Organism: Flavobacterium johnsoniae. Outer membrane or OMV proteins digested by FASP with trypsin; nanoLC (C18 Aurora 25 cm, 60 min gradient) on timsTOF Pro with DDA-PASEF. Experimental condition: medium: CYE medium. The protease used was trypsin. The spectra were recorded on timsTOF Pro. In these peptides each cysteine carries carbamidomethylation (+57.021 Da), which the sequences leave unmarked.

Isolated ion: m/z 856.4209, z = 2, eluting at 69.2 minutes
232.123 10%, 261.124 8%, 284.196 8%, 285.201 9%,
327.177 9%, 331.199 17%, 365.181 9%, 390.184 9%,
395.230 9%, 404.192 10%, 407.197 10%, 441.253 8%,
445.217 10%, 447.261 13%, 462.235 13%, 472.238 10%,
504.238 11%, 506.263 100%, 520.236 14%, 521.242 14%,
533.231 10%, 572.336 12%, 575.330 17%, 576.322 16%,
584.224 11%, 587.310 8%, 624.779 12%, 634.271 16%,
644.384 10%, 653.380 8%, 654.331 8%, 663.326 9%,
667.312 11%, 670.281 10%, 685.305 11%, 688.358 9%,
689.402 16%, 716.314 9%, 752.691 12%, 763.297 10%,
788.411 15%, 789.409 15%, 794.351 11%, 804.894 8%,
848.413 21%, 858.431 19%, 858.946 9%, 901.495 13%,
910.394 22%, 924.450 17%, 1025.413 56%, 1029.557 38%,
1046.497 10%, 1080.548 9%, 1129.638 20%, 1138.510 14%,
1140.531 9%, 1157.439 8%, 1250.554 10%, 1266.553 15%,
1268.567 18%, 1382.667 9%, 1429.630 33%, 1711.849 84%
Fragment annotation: 331.199 -> y3+, 441.253 -> y4-H2O+, 572.336 -> y5+, 584.224 -> b5+, 788.411 -> y7+, 789.409 -> y7+ isotope, 794.351 -> b7-NH3+, 901.495 -> y8+, 924.450 -> b8+, 1029.557 -> y9+, 1140.531 -> b10+, 1711.849 -> precursor+
Possible peptides:
- SFGYEVQLTDLQPSK (confidence 90%)
PTMs: none | Monoisotopic mass: 1710.8465 Da | Precursor mass error: -11.2 ppm | Intensity explained: 25% | Backbone bonds with an ion: 6 of 14 | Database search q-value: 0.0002 | Protein's organism: Flavobacterium johnsoniae
Further peaks fit a co-eluting peptide: GIIYQIDFETEDNR (2+, m/z 856.91): 284.196 -> b3+, 447.261 -> b4+, 533.231 -> y4+, 910.394 -> y7+, 1025.413 -> y8+, 1266.553 -> y10+